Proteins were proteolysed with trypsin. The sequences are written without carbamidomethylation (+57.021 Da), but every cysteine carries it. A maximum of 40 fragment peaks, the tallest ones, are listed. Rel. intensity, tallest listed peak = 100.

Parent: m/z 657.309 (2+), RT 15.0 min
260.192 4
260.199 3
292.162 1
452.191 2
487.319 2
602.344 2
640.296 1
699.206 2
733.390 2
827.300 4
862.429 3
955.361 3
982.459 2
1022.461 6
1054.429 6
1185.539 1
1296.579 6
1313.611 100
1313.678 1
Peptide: KYCEMDGAVIK
Certainty: high
Lower-ranked matches: none
PTMs: only the fixed ones; Chemical formula: C56H92N14O18S2; Matched intensity: 90%; Bond coverage: 8 of 10; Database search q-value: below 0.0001; Observed mass: 1312.603 Da
Interpreted peaks:
260.192 4 ?
260.199 3 y2
292.162 1 b2
452.191 2 b3
487.319 2 y5
602.344 2 y6
640.296 1 ?
699.206 2 ?
733.390 2 y7
827.300 4 b6
862.429 3 y8
955.361 3 b8
982.459 2 ?
1022.461 6 y9
1054.429 6 b9
1185.539 1 y10
1296.579 6 ?
1313.611 100 precursor
1313.678 1 ?